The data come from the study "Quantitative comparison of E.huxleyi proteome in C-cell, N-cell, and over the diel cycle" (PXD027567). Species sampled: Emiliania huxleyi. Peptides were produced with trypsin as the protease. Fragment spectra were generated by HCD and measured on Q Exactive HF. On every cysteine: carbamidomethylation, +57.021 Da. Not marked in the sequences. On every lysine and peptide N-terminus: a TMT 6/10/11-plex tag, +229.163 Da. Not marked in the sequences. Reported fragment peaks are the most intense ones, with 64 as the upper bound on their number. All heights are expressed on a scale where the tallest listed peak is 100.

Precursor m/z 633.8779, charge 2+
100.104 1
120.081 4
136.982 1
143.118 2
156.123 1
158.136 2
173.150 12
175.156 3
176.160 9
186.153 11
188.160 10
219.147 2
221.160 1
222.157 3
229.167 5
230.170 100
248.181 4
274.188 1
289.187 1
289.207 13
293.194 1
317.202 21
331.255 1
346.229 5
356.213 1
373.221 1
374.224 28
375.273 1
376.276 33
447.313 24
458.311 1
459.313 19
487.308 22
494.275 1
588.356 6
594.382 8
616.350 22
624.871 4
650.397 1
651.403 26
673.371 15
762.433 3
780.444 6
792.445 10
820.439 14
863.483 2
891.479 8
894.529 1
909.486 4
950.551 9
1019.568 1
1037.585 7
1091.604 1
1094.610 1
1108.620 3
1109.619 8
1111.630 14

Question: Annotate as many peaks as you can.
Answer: 376.276 y1 +K | 447.313 y2 +A | 594.382 y3 +F | 651.403 y4 +G | 780.444 y5 +E | 950.551 y7 +GL | 317.202 b1 +S | 374.224 b2 +G | 487.308 b3 +L | 616.350 b4 +E | 673.371 b5 +G | 820.439 b6 +F | 891.479 b7 +A | 762.433 y5-H2O | 356.213 b2-H2O | 289.207 a1 | 346.229 a2 | 459.313 a3 | 588.356 a4 | 792.445 a6 | 863.483 a7 | 624.871 p-H2O++ | 120.081 F immonium | 230.170 tag ion

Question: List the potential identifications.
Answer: SGLEGFAK (0.99)

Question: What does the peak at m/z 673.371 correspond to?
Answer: That peak, m/z 673.371, is b5: the first 5 residues (SGLEG), charge 1+.